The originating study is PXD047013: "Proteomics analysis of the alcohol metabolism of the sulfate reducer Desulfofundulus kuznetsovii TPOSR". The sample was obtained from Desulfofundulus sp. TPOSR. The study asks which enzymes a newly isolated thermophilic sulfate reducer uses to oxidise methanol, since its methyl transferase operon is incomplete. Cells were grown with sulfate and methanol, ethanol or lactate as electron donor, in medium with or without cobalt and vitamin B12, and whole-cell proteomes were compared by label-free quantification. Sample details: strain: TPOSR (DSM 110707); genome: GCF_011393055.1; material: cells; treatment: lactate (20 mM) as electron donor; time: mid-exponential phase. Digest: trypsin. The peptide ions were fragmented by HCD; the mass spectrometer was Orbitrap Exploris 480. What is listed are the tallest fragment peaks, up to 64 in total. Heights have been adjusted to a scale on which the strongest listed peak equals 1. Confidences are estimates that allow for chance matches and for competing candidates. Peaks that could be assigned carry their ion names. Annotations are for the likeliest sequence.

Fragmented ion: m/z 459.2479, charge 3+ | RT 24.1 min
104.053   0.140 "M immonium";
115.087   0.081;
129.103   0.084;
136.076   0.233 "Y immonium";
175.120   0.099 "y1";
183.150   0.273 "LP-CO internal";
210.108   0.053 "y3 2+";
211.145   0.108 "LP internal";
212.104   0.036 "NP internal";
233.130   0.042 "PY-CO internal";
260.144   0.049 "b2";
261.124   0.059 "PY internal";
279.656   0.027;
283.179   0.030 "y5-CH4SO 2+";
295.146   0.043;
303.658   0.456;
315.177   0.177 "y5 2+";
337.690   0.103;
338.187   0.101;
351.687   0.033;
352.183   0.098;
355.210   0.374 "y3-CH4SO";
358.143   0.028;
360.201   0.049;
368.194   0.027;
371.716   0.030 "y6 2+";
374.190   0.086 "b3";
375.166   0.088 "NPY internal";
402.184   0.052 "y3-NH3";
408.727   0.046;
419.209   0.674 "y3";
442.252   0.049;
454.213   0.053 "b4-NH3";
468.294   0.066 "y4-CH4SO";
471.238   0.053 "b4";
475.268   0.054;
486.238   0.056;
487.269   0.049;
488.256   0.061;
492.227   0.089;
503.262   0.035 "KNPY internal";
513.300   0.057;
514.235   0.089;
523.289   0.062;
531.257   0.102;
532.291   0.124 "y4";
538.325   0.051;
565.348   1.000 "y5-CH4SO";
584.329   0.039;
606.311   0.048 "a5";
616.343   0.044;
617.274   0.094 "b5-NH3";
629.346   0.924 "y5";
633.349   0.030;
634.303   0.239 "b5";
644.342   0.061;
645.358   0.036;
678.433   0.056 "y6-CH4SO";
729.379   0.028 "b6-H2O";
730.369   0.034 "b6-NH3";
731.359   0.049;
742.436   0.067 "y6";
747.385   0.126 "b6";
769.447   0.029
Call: MKNPYLPLPM[+15.9949]R (0.99)
Mass error: +4.8 ppm | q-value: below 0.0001 | Protein match: NAD(P)H-flavin reductase (SAMN02745219_00969, A0A1M6DM10) | Position in protein: 1-11